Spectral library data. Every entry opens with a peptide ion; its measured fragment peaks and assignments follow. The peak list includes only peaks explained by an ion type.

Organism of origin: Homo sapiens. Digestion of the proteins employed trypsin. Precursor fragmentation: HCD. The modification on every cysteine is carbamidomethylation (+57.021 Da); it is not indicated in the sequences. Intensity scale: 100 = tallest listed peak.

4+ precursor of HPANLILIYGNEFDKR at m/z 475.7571
• 110.071 → 4 (Imm-H)
• 120.081 → 4 (Imm-F)
• 136.076 → 43 (Imm-Y)
• 172.071 → 3 (int. GN)
• 175.119 → 20 (y1)
• 199.180 → 55 (int. LI-CO)
• 221.092 → 6 (int. YG)
• 227.175 → 20 (int. LI)
• 235.118 → 40 (b2)
• 249.159 → 18 (int. IY-CO)
• 277.154 → 5 (int. IY)
• 283.139 → 13 (int. PAN)
• 288.145 → 14 (b3-H2O)
• 303.213 → 70 (y2)
• 323.687 → 4 (b6²⁺)
• 335.135 → 5 (int. YGN)
• 396.222 → 11 (int. PANL)
• 402.187 → 15 (b4-H2O)
• 404.701 → 6 (y6²⁺)
• 418.241 → 6 (y3)
• 420.198 → 39 (b4)
• 424.699 → 3 (y7-NH3²⁺)
• 433.211 → 24 (y7²⁺)
• 464.174 → 3 (int. YGNE)
• 505.287 → 22 (a5)
• 506.229 → 6 (y8-NH3²⁺)
• 509.310 → 4 (int. PANLI)
• 514.743 → 80 (y8²⁺)
• 533.282 → 100 (b5)
• 565.309 → 15 (y4)
• 571.284 → 25 (y9²⁺)
• 618.371 → 5 (a6)
• 627.826 → 22 (y10²⁺)
• 646.366 → 32 (b6)
• 676.340 → 3 (y5-H2O)
• 694.351 → 12 (y5)
• 741.435 → 4 (b7-H2O)
• 759.450 → 15 (b7)
• 791.364 → 4 (y6-NH3)
• 808.393 → 13 (y6)
• 848.387 → 10 (y7-NH3)
• 865.415 → 57 (y7)
• 1011.450 → 5 (y8-NH3)
• 1028.478 → 64 (y8)
Estimated confidence: high

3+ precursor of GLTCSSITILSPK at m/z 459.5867
• 129.102 → 9 (y1-H2O)
• 130.086 → 6 (y1-NH3)
• 133.043 → 8 (Imm-C(cam))
• 143.118 → 85 (a2)
• 147.112 → 14 (y1)
• 157.097 → 4 (y3-H2O²⁺)
• 171.112 → 24 (b2)
• 173.128 → 6 (int. SI-CO)
• 185.092 → 3 (int. SP)
• 187.144 → 52 (int. LT-CO)
• 201.123 → 5 (int. SI)
• 215.139 → 19 (int. LT)
• 226.154 → 20 (y2-H2O)
• 234.090 → 6 (int. TC-CO)
• 244.165 → 100 (y2)
• 248.069 → 5 (int. CS)
• 262.085 → 19 (int. TC)
• 272.160 → 8 (b3)
• 313.186 → 4 (y3-H2O)
• 328.222 → 5 (int. ITI)
• 331.197 → 60 (y3)
• 414.179 → 4 (b4-H2O)
• 415.254 → 5 (int. SITI)
• 426.270 → 24 (y4-H2O)
• 444.281 → 52 (y4)
• 557.365 → 33 (y5)
• 578.259 → 3 (a6)
• 588.243 → 15 (b6-H2O)
• 606.254 → 6 (b6)
• 640.402 → 4 (y6-H2O)
• 658.412 → 70 (y6)
• 701.327 → 6 (b7-H2O)
• 771.496 → 5 (y7)
• 858.528 → 5 (y8)
• 927.549 → 4 (y9-H2O)
• 945.559 → 12 (y9)
Estimated confidence: high

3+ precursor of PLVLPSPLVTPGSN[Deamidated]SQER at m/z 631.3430
• 155.081 → 7 (int. PG)
• 175.118 → 5 (y1)
• 183.150 → 9 (a2)
• 201.123 → 6 (int. VT)
• 211.144 → 9 (b2)
• 310.211 → 18 (b3)
• 395.230 → 7 (int. LPSP)
• 429.191 → 6 (y8-H2O²⁺)
• 438.195 → 64 (y8²⁺)
• 488.718 → 22 (y9²⁺)
• 519.252 → 27 (y4)
• 589.370 → 6 (b6-H2O)
• 595.344 → 9 (int. PSPLVT)
• 607.377 → 8 (b6)
• 634.278 → 11 (y5)
• 721.312 → 6 (y6)
• 778.329 → 24 (y7)
• 817.518 → 31 (b8)
• 875.386 → 100 (y8)
• 976.437 → 9 (y9)
Estimated confidence: high

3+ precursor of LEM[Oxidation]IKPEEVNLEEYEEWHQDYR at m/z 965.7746
• 110.071 → 3 (Imm-H)
• 136.075 → 7 (Imm-Y)
• 175.118 → 6 (y1)
• 215.138 → 6 (a2)
• 228.133 → 4 (int. NL)
• 241.080 → 4 (int. EE-H2O)
• 243.133 → 35 (b2)
• 259.091 → 3 (int. EE)
• 261.126 → 5 (int. M[Oxidation]I)
• 326.168 → 4 (b3-CH4SO)
• 338.181 → 100 (y2)
• 356.143 → 5 (int. PEE)
• 359.666 → 5 (y5²⁺)
• 389.216 → 3 (int. M[Oxidation]IK)
• 390.166 → 24 (b3)
• 453.205 → 13 (y3)
• 503.250 → 8 (b4)
• 517.233 → 4 (y7²⁺)
• 581.265 → 21 (y4)
• 718.319 → 31 (y5)
• 777.378 → 7 (b13-NH3²⁺)
• 904.389 → 13 (y6)
• 944.432 → 21 (parent-CH4SO³⁺)
• 959.766 → 17 (parent-H2O³⁺)
• 1033.449 → 7 (y7)
• 1132.981 → 36 (y17²⁺)
• 1279.559 → 6 (b20²⁺)
Estimated confidence: high

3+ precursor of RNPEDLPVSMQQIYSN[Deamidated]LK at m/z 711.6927
• 129.102 → 17 (y1-H2O)
• 130.086 → 10 (y1-NH3)
• 136.076 → 24 (Imm-Y)
• 147.113 → 16 (y1)
• 169.133 → 11 (int. PV-CO)
• 197.128 → 6 (int. PV)
• 257.124 → 9 (int. QQ)
• 260.106 → 8 (int. MQ)
• 260.197 → 30 (y2)
• 266.150 → 11 (int. PVS-H2O)
• 284.160 → 9 (int. PVS)
• 363.183 → 3 (b6²⁺)
• 375.224 → 10 (y3)
• 411.709 → 13 (b7²⁺)
• 462.255 → 15 (y4)
• 612.273 → 59 (b5)
• 625.318 → 28 (y5)
• 698.342 → 3 (b12²⁺)
• 725.357 → 100 (b6)
• 738.406 → 17 (y6)
• 849.439 → 8 (y7-NH3)
• 866.469 → 14 (y7)
• 893.482 → 9 (a8)
• 921.478 → 28 (b8)
• 977.497 → 9 (y8-NH3)
• 990.500 → 17 (b9-H2O)
• 994.524 → 12 (y8)
• 1008.510 → 19 (b9)
• 1125.558 → 6 (y9)
• 1139.545 → 9 (b10)
• 1212.589 → 16 (y10)
Estimated confidence: high